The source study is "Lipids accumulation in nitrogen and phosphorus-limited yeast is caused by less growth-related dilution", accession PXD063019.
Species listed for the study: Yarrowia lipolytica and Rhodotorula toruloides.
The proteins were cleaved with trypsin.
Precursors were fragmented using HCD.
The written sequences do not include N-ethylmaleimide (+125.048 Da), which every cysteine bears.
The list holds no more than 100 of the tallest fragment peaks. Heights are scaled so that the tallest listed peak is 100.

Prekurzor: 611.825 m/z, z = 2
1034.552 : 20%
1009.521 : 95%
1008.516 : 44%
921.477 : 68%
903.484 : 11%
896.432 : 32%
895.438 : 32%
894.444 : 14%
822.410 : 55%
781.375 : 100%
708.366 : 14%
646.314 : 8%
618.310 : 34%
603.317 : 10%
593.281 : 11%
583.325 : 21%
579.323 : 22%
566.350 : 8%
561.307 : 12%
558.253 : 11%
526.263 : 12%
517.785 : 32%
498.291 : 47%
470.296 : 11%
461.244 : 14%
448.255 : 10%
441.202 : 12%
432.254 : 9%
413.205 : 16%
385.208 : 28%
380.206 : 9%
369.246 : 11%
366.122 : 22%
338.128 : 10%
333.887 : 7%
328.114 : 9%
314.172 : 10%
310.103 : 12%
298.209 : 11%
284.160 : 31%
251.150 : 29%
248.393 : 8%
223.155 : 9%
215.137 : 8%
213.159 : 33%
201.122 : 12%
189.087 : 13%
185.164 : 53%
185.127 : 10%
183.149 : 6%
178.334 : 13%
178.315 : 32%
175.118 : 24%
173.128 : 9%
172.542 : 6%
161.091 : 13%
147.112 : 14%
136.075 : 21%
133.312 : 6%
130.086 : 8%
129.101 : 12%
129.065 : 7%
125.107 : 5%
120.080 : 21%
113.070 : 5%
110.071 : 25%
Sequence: TSIVNEFREK
Conf.: 99%
PTMs: none
Matched intensity: 27%
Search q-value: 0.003
Cleavage: one end was not made by the enzyme
Order not fixed by the main ion series: R8-E9
Fragment annotation: 921.477 -> y7, 822.410 -> y6, 517.785 -> y8²⁺, 284.160 -> b3-H2O, 579.323 -> y4, 120.080 -> F immonium, 1034.552 -> y8, 147.112 -> y1, 708.366 -> y5, 461.244 -> y7²⁺, 189.087 -> b2, 161.091 -> a2, 129.101 -> y1-H2O, 561.307 -> y9²⁺, 603.317 -> prec-NH3²⁺, 432.254 -> y3, 130.086 -> y1-NH3